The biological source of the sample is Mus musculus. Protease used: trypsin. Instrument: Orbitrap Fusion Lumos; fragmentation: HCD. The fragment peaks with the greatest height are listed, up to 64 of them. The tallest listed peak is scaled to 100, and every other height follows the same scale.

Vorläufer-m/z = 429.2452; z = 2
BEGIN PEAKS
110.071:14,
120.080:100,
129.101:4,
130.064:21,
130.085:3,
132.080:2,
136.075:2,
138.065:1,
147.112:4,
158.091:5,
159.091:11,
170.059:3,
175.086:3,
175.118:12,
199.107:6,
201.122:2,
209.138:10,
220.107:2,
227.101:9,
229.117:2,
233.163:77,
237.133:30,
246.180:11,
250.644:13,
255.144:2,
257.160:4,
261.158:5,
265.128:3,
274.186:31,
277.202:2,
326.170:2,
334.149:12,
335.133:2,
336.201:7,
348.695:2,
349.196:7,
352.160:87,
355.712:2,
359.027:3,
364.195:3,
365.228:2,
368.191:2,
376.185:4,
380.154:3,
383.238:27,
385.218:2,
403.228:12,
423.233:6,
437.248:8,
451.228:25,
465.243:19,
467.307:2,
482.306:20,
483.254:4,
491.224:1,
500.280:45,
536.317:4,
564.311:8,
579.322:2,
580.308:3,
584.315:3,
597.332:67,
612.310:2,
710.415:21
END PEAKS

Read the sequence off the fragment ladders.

Precursor m/z 429.2452 at 2+ works out to 856.476 Da neutral mass.

Reading the y ions from the C-terminus, with water plus a proton (19.018) as the start:
y1 147.112: +128.094 = K
y2 246.180: +99.068 = V
y3 383.238: +137.058 = H
y4 482.306: +99.068 = V
y5 597.332: +115.026 = D
y6 710.415: +113.083 = L/I
Going from the last y ion to the whole peptide (MH+): 147.07 = F

b ladder, read from the N-terminal end, beginning with a proton (1.007):
b2 261.158: +260.151 = a gap, perhaps F + L/I
b3 376.185: +115.027 = D
b5 612.310: +236.125 = a gap, perhaps H + V
Whole peptide (MH+, less water) minus the last b ion: 227.16 = a gap, perhaps K + V

The matching sequence is FIDVHVK, which has a calculated mass of 856.481 Da. The ladders do not distinguish L from I.

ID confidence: almost certain
Fragment annotation:
ion	m/z
imm H	110.07
imm F	120.08
y1-H2O	129.10
y1-NH3	130.09
y1	147.11
internal ID-CO	201.12
internal VH-CO	209.14
internal ID	229.12
a2	233.16
internal VH	237.13
y2	246.18
b2	261.16
internal VHV	336.20
internal DVH	352.16
y6 2+	355.71
y3-H2O	365.23
b3	376.19
y3	383.24
internal DVHV	451.23
internal IDVH	465.24
y4	482.31
y5-H2O	579.32
y5-NH3	580.31
a5	584.32
y5	597.33
b5	612.31
y6	710.42